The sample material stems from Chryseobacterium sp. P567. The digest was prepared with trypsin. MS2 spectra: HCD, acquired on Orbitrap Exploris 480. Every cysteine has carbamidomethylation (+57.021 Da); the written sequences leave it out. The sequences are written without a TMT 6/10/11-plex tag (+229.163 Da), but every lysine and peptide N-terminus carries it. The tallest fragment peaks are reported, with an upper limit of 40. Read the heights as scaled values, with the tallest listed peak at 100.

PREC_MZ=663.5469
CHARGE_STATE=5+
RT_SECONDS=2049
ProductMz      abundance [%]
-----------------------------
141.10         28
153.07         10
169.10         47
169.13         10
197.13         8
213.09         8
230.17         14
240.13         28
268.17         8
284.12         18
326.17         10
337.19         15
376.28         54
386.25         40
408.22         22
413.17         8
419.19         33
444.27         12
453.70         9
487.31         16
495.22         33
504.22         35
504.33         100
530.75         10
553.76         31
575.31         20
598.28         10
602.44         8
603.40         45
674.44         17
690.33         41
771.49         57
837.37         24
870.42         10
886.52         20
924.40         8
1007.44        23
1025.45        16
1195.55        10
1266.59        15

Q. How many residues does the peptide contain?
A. 29 residues.

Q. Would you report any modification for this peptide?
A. Yes. Present: oxidation on M5.

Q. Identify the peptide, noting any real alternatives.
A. DVMDM(+15.99)STVAAPAPAAPVETASAVDPAVQK (confident)

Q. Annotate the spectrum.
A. 376.28 -> y1 | 504.33 -> y2 | 603.40 -> y3 | 674.44 -> y4 | 771.49 -> y5 | 386.25 -> y5(2+) | 886.52 -> y6 | 444.27 -> b2 | 575.31 -> b3 | 690.33 -> b4 | 837.37 -> b5 | 924.40 -> b6 | 1025.45 -> b7 | 1195.55 -> b9 | 1266.59 -> b10 | 487.31 -> y2-NH3 | 1007.44 -> b7-H2O | 141.10 -> AP-CO internal | 169.10 -> AP internal | 169.13 -> PV-CO internal | 197.13 -> PV internal | 213.09 -> DP internal | 240.13 -> AAP internal | 268.17 -> APV internal | 284.12 -> DPA internal | 326.17 -> PVE internal | 337.19 -> APAP internal | 408.22 -> PAPAA internal | 230.17 -> intact tag